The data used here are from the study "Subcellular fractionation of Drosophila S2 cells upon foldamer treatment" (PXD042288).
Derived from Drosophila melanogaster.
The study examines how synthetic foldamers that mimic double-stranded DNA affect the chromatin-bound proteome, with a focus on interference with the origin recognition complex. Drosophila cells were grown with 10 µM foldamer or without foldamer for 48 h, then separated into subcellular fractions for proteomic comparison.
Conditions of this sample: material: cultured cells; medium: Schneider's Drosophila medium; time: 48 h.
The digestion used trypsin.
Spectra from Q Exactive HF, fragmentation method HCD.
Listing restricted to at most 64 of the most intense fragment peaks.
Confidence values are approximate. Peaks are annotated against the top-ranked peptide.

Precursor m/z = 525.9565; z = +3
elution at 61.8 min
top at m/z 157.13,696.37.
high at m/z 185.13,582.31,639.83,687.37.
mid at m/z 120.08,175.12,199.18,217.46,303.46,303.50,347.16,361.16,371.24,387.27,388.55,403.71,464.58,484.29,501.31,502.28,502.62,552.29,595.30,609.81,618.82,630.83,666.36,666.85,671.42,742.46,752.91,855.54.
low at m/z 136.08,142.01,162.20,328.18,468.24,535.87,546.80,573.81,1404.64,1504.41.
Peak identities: none
Possible identities: not identified